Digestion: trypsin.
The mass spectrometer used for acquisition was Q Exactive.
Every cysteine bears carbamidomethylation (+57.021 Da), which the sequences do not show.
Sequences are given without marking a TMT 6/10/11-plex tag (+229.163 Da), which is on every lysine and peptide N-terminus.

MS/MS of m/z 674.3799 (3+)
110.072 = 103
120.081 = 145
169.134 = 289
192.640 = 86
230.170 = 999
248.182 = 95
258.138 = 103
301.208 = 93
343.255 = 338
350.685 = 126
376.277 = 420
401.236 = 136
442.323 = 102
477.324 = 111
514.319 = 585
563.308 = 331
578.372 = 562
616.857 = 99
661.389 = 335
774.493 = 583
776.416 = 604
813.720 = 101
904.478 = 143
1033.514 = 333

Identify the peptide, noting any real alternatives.
NGIFDQEITPVTTK [high]

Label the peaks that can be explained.
120.081	imm. F
230.170	cleaved tag
376.277	y1
401.236	b2
477.324	y2
514.319	b3
578.372	y3
661.389	b4
774.493	y5
776.416	b5
904.478	b6
1033.514	b7

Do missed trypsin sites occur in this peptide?
It has none.

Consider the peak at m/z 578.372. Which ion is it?
The peak at m/z 578.372 is the ion y3, which here means the last 3 residues (TTK), charge 1+.

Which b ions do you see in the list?
b2, b3, b4, b5, b6 and b7.